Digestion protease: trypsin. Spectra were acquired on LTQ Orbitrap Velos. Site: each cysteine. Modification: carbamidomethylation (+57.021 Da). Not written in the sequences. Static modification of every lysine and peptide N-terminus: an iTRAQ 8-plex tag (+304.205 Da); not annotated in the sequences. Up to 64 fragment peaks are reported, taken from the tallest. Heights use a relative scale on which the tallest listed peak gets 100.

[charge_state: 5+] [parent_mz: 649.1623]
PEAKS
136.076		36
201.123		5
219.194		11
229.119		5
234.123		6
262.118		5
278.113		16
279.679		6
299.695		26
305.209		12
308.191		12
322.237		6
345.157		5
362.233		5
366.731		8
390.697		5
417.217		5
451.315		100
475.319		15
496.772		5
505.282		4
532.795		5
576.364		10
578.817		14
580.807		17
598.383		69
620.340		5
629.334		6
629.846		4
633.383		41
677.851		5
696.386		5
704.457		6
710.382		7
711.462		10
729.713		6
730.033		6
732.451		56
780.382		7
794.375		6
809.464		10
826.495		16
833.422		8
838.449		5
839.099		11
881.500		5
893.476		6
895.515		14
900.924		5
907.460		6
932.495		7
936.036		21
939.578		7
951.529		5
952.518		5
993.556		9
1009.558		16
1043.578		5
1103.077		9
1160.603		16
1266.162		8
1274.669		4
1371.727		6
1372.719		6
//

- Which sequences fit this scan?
  GLTGVYNFTNPGVISHNQVLDLFK - high, 99%

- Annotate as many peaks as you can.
  136.076 = imm(Y) | 201.123 = int. IS | 229.119 = int. LD | 234.123 = int. NF-CO | 262.118 = int. NF | 278.113 = int. YN | 299.695 = y2++ | 305.209 = intact tag | 362.233 = b1 | 451.315 = y1 | 475.319 = b2 | 576.364 = b3 | 598.383 = y2 | 633.383 = b4 | 704.457 = a5 | 711.462 = y3 | 732.451 = b5 | 809.464 = y11++ | 826.495 = y4 | 895.515 = b6 | 936.036 = y14++ | 939.578 = y5 | 1009.558 = b7 | 1043.578 = y16++ | 1266.162 = b21++ | 1371.727 = b10 | 1372.719 = b10 isotope

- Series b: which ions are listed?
  b1, b2, b3, b4, b5, b6, b7, b10 and b21.

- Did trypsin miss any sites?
  Missed sites: 0.

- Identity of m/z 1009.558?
  Assignment for m/z 1009.558: b7, i.e. the first 7 residues (GLTGVYN), charge 1+.

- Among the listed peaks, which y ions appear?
  y1, y2, y3, y4, y5, y11, y14 and y16.